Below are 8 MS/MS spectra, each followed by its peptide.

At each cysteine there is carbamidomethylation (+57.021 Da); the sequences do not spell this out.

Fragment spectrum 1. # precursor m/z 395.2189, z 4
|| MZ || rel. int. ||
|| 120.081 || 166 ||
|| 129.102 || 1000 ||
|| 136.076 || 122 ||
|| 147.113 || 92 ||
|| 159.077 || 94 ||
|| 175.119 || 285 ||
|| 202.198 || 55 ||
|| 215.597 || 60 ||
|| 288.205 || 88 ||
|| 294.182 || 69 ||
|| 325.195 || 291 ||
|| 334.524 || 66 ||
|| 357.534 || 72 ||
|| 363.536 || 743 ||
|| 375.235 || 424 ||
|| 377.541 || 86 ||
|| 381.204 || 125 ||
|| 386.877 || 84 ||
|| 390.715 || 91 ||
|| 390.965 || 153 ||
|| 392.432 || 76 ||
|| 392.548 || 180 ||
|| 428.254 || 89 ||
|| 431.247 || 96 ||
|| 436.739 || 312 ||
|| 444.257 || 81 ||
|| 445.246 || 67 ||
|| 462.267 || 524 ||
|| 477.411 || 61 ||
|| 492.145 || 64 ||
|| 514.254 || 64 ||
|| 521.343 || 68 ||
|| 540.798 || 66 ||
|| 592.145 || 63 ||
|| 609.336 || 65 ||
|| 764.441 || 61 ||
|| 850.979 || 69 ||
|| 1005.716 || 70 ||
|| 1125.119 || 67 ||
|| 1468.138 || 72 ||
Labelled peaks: 462.267 y4+ | 375.235 y3+ | 436.739 b7++ | 175.119 y1+ | 120.081 imm F | 390.965 prec-NH3++++ | 390.715 prec-H2O++++ | 288.205 y2+ | 444.257 y4-H2O+ | 609.336 y5+
Match: DTNRRTKPFSSLR (very high, 99%)
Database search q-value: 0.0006
Protein: Rapamycin-insensitive companion of mTOR (LOC113494981, A0A7E5VM20)
Species: Trichoplusia ni

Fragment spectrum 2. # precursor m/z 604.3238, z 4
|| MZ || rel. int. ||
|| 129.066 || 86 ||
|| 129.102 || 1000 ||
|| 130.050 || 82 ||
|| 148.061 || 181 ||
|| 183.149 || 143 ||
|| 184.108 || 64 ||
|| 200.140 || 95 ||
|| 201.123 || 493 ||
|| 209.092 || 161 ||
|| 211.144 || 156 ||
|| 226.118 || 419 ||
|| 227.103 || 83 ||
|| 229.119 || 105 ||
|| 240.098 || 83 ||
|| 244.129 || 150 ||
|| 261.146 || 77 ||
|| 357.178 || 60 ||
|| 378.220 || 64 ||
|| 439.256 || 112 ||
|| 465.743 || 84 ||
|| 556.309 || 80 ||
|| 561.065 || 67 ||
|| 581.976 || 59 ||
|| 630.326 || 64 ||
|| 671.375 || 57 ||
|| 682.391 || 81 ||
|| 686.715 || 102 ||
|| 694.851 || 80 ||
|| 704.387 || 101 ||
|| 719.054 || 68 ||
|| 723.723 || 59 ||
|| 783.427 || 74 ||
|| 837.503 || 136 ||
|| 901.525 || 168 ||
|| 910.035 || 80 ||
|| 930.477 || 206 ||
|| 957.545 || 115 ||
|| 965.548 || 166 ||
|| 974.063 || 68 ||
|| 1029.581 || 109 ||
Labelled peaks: 201.123 a2+ | 930.477 y8+ | 148.061 y1+ | 229.119 b2+ | 686.715 y18+++ | 704.387 y6+ | 465.743 y8++ | 130.050 y1-H2O+ | 694.851 y12++ | 261.146 y2+ | 630.326 y11++ | 357.178 b3+ | 581.976 y15+++ | 671.375 b6+
Match: DLQKSVKNIESNKPEVKSELE (high, 90%)
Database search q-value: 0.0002
Protein: Histone-lysine N-methyltransferase 2C-like (LOC113500809, A0A7E5W9Z4)
Species: Trichoplusia ni

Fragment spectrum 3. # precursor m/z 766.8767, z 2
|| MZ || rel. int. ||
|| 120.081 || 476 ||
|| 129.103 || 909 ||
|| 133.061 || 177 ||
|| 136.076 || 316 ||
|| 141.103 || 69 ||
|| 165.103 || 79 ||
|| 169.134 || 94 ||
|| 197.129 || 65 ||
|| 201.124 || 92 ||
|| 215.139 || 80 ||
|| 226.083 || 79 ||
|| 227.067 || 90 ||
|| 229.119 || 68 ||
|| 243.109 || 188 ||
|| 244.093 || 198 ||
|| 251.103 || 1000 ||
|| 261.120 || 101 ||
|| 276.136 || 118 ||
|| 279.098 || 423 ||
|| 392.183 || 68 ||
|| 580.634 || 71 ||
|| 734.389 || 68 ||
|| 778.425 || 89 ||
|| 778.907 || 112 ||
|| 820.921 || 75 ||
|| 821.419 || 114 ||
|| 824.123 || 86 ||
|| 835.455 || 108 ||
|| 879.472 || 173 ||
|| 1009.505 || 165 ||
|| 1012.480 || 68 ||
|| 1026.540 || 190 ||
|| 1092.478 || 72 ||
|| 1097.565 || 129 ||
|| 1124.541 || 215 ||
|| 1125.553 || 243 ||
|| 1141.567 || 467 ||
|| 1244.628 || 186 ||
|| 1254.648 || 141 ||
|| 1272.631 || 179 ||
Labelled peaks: 251.103 a2+ | 120.081 imm F | 1141.567 y9+ | 279.098 b2+ | 136.076 imm Y | 1125.553 b9+ | 1124.541 y9-NH3+ | 244.093 y2-NH3+ | 1026.540 y8+ | 243.109 y2-H2O+ | 1244.628 a10+ | 1272.631 b10+ | 133.061 y1+ | 879.472 y7+ | 1009.505 y8-NH3+ | 1254.648 y10+ | 1097.565 a9+ | 276.136 int FQ | 261.120 y2+ | 201.124 int ID-CO | 778.425 y6+ | 215.139 int TL | 229.119 int ID | 392.183 b3+ | 1012.480 b8+ | 197.129 int TL-H2O
Match: DYIDFTRTLFQN (very high, 99%)
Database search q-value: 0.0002
Protein: Spectrin alpha chain isoform X1 (LOC113494614, A0A7E5VKL6)
Species: Trichoplusia ni

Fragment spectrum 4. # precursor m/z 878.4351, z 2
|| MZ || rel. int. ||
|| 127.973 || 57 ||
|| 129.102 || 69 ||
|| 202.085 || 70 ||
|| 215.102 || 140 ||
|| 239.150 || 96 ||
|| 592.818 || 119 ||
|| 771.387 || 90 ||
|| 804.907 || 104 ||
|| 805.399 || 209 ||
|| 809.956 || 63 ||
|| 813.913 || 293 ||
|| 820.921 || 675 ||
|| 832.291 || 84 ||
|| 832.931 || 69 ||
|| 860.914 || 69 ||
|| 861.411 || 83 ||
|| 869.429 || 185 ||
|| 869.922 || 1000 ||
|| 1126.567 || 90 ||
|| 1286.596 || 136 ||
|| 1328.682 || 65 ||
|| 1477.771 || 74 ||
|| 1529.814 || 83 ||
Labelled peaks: 869.922 prec-NH3++ | 820.921 y14++ | 869.429 prec-H2O++ | 215.102 b2+ | 1286.596 y11+ | 592.818 b11++ | 804.907 b14++ | 771.387 y13++ | 1126.567 y10+
Match: DVVRCGGGKVRYFNE (high, 90%)
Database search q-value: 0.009

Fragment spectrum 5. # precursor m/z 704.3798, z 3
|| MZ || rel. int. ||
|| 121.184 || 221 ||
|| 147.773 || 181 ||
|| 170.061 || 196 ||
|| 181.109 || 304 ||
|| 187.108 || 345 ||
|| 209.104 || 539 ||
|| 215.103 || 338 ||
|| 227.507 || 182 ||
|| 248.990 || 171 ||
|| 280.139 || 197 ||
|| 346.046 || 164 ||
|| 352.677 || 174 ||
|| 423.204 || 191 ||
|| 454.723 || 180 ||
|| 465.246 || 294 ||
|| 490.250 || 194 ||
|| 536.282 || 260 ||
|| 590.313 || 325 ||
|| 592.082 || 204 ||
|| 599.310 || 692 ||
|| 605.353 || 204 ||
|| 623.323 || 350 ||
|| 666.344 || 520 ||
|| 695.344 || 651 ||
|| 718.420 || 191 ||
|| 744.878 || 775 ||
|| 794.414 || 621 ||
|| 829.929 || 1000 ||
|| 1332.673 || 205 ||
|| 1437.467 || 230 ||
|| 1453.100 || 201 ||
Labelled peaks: 829.929 b16++ | 744.878 b14++ | 695.344 b13++ | 794.414 b15++ | 209.104 int HA | 187.108 a2+ | 215.103 b2+ | 181.109 int HA-CO | 465.246 b4+ | 536.282 b5+ | 280.139 int HAA
Match: DVLHAALARDPDDVVAHALL (high, 90%)
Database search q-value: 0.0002
Protein: Cell division cycle protein 16 homolog (LOC113493433, A0A7E5VG12)
Species: Trichoplusia ni

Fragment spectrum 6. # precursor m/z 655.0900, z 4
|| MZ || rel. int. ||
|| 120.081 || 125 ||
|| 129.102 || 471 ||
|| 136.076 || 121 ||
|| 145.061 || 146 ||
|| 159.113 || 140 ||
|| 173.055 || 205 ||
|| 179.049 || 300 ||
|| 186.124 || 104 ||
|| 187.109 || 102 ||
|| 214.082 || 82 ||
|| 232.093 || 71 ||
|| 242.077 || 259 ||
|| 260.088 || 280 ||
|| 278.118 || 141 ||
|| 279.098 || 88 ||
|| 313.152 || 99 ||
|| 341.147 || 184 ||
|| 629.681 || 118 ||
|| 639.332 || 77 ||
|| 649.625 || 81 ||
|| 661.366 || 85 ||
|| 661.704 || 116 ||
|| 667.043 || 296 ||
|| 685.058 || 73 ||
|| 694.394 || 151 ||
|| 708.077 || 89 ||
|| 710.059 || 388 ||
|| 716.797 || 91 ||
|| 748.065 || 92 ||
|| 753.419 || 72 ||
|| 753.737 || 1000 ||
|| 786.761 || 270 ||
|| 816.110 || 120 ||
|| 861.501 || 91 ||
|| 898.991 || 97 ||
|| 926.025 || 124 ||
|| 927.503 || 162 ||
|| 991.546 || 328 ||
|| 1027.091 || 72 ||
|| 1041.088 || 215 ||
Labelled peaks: 753.737 y19+++ | 710.059 y18+++ | 991.546 y17-NH3++ | 179.049 y1+ | 667.043 y17+++ | 260.088 b3+ | 786.761 y20+++ | 242.077 b3-H2O+ | 173.055 b2+ | 341.147 b4-H2O+ | 145.061 a2+ | 278.118 y2+ | 159.113 int SV-CO | 186.124 int GK | 187.109 int SV | 232.093 a3+
Match: DGSVMELDVDRKIRGQELLGKVC (high, 90%)
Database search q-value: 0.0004
Protein: Protein 4.1 homolog isoform X1 (LOC113494423, A0A7E5VJS5)
Species: Trichoplusia ni

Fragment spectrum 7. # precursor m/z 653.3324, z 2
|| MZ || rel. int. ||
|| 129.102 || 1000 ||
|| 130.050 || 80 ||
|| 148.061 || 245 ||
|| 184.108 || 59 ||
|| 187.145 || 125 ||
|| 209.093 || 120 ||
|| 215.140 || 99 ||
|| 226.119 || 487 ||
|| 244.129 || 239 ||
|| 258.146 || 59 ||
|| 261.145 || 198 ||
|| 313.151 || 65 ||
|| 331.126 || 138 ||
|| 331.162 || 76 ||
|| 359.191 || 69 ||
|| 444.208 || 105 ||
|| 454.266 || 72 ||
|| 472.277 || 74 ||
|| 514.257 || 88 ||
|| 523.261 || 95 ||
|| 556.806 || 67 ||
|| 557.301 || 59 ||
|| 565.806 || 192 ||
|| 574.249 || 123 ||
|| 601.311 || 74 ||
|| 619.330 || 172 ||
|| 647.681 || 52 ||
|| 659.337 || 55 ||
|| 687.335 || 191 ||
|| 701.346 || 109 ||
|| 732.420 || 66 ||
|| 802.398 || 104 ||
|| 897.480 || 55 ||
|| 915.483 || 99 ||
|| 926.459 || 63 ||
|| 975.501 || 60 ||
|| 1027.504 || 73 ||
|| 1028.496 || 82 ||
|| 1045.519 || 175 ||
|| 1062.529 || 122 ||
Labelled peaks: 226.119 b2-H2O+ | 148.061 y1+ | 244.129 b2+ | 261.145 y2+ | 687.335 b6+ | 1045.519 b9+ | 619.330 y5+ | 331.126 int SNE | 187.145 int TI-CO | 574.249 b5+ | 1062.529 y9+ | 444.208 int SNEI | 215.140 int TI | 523.261 b9++ | 514.257 b9-H2O++ | 1028.496 b9-NH3+ | 130.050 y1-H2O+ | 331.162 b3+ | 472.277 int IKET | 1027.504 b9-H2O+ | 359.191 int KET | 732.420 y6+ | 313.151 b3-H2O+ | 926.459 b8-H2O+ | 975.501 y8+ | 258.146 int KE | 659.337 a6+
Match: DKSNEIKETIE (very high, 99%)
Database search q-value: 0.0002
Protein: Uncharacterized abhydrolase domain-containing protein DDB_G0269086-like (LOC113499605, A0A7E5W617)
Species: Trichoplusia ni

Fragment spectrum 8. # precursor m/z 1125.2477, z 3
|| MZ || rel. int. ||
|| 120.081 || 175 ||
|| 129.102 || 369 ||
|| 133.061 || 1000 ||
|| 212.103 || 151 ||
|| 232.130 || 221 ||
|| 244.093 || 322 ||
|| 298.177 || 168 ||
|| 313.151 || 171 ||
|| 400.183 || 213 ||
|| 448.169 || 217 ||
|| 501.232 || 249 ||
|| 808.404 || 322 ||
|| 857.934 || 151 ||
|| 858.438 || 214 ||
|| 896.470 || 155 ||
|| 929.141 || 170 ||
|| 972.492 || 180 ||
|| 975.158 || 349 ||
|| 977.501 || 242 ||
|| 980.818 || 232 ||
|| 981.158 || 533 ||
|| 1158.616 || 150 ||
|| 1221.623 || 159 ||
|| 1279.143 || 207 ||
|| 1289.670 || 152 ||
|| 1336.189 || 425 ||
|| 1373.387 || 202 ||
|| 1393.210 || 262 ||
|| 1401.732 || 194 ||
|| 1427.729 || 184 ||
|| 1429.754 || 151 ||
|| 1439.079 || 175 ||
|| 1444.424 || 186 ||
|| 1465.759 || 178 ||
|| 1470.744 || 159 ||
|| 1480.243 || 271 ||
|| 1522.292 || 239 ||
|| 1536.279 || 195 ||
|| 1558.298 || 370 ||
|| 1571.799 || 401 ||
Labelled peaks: 133.061 y1+ | 1571.799 b28++ | 808.404 b14++ | 232.130 y2+ | 858.438 b15++ 13C | 1279.143 b22++ | 1536.279 b27++ | 1470.744 b26-H2O++ | 1221.623 b21++ | 857.934 b15++
Match: [+42.0106]-SERLKSTINVSNDEVIDEITRDLNSSLAVN (high, 90%)
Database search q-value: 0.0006

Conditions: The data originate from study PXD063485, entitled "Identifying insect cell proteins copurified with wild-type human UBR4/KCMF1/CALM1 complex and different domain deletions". Sampled organism(s): Trichoplusia ni. The proteins had been digested by Asp-N. Instrument and fragmentation method: Orbitrap Exploris 480, HCD.